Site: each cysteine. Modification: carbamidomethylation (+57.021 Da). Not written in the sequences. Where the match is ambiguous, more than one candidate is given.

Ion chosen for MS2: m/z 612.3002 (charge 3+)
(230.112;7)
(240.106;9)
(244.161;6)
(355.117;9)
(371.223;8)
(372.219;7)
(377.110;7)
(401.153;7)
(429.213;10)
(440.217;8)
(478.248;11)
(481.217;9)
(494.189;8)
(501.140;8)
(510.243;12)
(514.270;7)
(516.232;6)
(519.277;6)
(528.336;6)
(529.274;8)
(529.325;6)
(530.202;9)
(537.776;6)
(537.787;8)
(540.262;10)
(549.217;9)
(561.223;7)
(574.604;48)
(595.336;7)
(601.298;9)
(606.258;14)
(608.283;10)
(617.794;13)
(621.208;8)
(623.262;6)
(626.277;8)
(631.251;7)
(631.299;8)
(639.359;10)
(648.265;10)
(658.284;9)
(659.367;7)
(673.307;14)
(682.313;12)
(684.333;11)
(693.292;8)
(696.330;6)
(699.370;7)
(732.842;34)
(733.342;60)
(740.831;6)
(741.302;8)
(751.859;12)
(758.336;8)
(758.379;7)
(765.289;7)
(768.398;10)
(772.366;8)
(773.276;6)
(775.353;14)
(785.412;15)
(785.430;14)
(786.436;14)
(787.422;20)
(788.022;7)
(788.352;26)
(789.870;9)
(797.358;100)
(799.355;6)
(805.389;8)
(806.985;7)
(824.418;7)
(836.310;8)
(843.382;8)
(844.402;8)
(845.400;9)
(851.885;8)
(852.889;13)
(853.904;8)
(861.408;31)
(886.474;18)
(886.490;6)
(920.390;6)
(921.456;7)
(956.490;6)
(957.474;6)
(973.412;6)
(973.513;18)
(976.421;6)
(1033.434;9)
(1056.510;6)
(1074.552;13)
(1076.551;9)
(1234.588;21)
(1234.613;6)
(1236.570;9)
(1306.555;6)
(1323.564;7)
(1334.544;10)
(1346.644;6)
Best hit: IKETECTSTQERQPK
P(correct): 99%
Mods: only the fixed ones; Monoisotopic mass: 1833.8891 Da; Intensity explained: 42%; Cleavages seen: 10 of 14; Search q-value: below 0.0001; Source protein: Neutrophilic granule protein (Ngp, O08692); Precursor neutral mass: 1833.879 Da; Order not shown by the fragments: Q10-R12, Q13-K15
Ions assigned: 371.223 [b3] | 372.219 [y3] | 478.248 [y8-H2O²⁺] | 529.274 [y9-NH3²⁺] | 537.776 [y9²⁺] | 574.604 [y14³⁺] | 617.794 [y10²⁺] | 639.359 [y5-H2O] | 673.307 [y11-H2O²⁺] | 682.313 [y11²⁺] | 732.842 [y12²⁺] | 768.398 [y6-NH3] | 785.430 [y6] | 786.436 [y6 iso1] | 788.352 [y13-H2O²⁺] | 797.358 [y13²⁺] | 844.402 [b7-H2O] | 852.889 [y14-NH3²⁺] | 861.408 [y14²⁺] | 886.474 [y7] | 956.490 [y8-NH3] | 973.513 [y8] | 1033.434 [b9-NH3] | 1074.552 [y9] | 1234.588 [y10]

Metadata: Sample from Mus musculus. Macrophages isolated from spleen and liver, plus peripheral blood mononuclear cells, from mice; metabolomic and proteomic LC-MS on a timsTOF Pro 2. Conditions of this sample: material: spleen macrophages; health: beta-thalassemia; genotype: Hbbth3/+ (heterozygous beta1/beta2 globin deletion). Proteins were proteolysed with trypsin. Spectra from timsTOF Pro 2.